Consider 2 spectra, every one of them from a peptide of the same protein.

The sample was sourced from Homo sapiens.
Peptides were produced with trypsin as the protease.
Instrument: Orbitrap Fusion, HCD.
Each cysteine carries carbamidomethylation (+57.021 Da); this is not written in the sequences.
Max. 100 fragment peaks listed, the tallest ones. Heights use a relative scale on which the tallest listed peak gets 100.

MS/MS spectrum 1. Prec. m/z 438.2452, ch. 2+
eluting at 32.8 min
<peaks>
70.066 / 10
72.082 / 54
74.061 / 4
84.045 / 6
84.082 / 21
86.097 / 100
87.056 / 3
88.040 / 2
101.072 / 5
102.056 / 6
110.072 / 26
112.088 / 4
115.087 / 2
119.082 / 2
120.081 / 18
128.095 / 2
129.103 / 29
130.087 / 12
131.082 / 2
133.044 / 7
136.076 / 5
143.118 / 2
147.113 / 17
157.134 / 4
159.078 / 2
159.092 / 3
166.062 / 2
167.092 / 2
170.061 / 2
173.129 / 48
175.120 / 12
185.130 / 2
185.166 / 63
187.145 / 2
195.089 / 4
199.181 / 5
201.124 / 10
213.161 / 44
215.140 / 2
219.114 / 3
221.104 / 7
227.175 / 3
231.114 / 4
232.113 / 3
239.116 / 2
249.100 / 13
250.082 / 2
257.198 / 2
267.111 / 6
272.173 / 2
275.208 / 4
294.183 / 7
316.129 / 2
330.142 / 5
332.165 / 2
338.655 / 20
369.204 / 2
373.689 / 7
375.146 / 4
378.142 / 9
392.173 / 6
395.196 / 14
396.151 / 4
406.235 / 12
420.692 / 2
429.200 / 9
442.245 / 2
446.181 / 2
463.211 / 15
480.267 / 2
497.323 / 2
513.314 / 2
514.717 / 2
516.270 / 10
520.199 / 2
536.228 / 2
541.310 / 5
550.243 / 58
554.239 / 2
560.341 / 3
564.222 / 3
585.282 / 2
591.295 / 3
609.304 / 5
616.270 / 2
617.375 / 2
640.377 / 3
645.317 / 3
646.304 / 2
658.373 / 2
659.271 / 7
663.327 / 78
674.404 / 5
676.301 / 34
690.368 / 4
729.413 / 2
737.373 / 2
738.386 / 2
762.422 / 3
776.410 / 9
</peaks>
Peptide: VLLSAGCR [0.99]
Assignments:
| m/z | ion |
|---|---|
| 175.12 | y1 |
| 392.17 | y3 |
| 463.21 | y4 |
| 550.24 | y5 |
| 663.33 | y6 |
| 332.17 | y6²⁺ |
| 776.41 | y7 |
| 213.16 | b2 |
| 375.15 | y3-NH3 |
| 446.18 | y4-NH3 |
| 267.11 | y5-NH3²⁺ |
| 645.32 | y6-H2O |
| 646.30 | y6-NH3 |
| 185.17 | a2 |
| 131.08 | internal SA-CO |
| 159.08 | internal SA |
| 173.13 | internal LS-CO |
| 199.18 | internal LL-CO |
| 201.12 | internal LS |
| 227.18 | internal LL |
| 72.08 | imm(V) |
| 86.10 | imm(L/I) |
| 112.09 | imm(R-NH3) |
| 133.04 | imm(C(cam)) |

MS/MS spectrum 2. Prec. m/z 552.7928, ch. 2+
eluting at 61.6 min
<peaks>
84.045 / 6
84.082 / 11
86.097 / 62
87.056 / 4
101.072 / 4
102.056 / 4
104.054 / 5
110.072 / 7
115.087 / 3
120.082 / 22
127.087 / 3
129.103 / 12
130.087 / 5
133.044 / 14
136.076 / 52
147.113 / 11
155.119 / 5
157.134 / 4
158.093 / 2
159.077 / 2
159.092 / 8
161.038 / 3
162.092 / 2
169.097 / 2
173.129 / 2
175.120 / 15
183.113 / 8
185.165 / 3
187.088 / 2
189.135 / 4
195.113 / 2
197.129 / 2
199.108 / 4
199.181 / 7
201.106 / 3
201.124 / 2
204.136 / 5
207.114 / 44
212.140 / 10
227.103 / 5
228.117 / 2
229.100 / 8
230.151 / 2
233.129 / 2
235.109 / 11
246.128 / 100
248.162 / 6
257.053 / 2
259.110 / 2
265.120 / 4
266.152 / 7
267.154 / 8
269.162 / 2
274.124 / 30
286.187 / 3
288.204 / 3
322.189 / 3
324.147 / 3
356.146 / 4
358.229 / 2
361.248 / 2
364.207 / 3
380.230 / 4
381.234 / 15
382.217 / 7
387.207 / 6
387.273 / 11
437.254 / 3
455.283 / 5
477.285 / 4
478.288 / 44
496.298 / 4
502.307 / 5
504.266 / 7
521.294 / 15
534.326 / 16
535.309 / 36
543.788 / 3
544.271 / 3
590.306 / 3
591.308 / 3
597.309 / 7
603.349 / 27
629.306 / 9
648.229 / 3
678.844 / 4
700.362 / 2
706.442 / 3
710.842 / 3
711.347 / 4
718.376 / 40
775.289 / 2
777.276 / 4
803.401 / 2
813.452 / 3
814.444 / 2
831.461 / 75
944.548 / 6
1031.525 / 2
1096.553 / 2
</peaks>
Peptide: CLLDTDVLR [0.99]
Assignments:
| m/z | ion |
|---|---|
| 175.12 | y1 |
| 288.20 | y2 |
| 387.27 | y3 |
| 603.35 | y5 |
| 718.38 | y6 |
| 831.46 | y7 |
| 944.55 | y8 |
| 274.12 | b2 |
| 387.21 | b3 |
| 158.09 | y1-NH3 |
| 700.36 | y6-H2O |
| 813.45 | y7-H2O |
| 133.04 | a1 |
| 246.13 | a2 |
| 543.79 | prec-H2O²⁺ |
| 86.10 | imm(L/I) |

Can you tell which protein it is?
E3 ubiquitin-protein ligase MIB2 (MIB2, Q96AX9).

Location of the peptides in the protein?
CLLDTDVLR (265-273), VLLSAGCR (516-523).

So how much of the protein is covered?
2% of the protein: 17 of 955 residues.